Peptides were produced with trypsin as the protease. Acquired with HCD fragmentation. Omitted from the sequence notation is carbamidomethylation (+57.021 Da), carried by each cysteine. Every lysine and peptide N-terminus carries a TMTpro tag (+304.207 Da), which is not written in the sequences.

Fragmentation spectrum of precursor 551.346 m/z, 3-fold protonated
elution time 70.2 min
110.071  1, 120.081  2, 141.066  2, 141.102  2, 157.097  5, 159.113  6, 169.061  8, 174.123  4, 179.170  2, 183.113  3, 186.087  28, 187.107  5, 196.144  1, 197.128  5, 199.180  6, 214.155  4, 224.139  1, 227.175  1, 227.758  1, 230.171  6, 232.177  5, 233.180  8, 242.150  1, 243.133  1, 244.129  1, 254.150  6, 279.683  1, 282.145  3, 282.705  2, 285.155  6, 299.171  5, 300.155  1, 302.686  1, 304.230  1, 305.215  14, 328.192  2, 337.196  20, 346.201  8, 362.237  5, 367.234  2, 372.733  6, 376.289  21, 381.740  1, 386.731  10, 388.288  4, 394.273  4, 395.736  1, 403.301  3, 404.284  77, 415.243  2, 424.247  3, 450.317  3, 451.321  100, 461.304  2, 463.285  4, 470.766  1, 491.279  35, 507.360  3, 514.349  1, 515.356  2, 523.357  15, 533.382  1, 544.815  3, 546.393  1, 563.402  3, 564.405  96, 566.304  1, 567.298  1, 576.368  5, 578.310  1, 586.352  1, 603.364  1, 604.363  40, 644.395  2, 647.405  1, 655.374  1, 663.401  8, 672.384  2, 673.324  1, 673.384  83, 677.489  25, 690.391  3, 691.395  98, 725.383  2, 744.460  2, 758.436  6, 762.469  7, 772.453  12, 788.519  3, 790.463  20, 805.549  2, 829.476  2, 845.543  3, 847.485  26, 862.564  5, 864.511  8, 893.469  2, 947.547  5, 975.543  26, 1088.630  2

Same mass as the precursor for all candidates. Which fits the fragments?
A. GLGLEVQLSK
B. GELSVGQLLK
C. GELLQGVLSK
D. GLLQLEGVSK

Best fit: B

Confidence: very high
Peaks accounted for: 157.097 [internal VG] | 159.113 [internal SV-CO] | 186.087 [internal GQ] | 187.107 [internal SV] | 199.180 [internal LL-CO] | 214.155 [internal QL-CO] | 227.175 [internal LL] | 242.150 [internal QL] | 243.133 [internal EL] | 244.129 [internal SVG] | 282.705 [y2++] | 285.155 [internal VGQ] | 299.171 [internal GQL] | 305.215 [intact tag] | 362.237 [b1+] | 451.321 [y1+] | 463.285 [a2+] | 491.279 [b2+] | 546.393 [y2-H2O+] | 564.405 [y2+] | 576.368 [a3+] | 586.352 [b3-H2O+] | 604.363 [b3+] | 663.401 [a4+] | 673.384 [b4-H2O+] | 677.489 [y3+] | 691.395 [b4+] | 762.469 [a5+] | 772.453 [b5-H2O+] | 788.519 [y4-NH3+] | 790.463 [b5+] | 805.549 [y4+] | 829.476 [b6-H2O+] | 845.543 [y5-NH3+] | 847.485 [b6+] | 862.564 [y5+] | 947.547 [a7+] | 975.543 [b7+] | 1088.630 [b8+]